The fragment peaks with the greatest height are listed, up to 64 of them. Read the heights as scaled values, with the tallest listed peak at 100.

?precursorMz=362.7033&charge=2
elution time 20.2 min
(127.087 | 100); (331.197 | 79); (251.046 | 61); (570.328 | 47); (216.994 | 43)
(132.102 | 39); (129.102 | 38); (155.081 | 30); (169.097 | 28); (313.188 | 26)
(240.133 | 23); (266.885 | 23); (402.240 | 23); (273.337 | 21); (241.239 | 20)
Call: GPPAAPSK
Est. probability: 0.75
Observed mass: 723.392 Da
Annotated peaks: a2+ = 127.087, y1-H2O+ = 129.102, b2+ = 155.081, int(PA) = 169.097, int(PAA) = 240.133, y3-H2O+ = 313.188, y3+ = 331.197, y4+ = 402.240, y6+ = 570.328

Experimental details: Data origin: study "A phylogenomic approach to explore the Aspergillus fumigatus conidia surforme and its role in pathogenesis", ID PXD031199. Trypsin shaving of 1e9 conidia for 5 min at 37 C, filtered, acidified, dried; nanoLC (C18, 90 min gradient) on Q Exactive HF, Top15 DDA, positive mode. Recorded for this sample: material: conidial surface peptides (trypsin shaving); medium: potato dextrose agar. Peptides were generated by digestion with trypsin. The instrument was Q Exactive HF.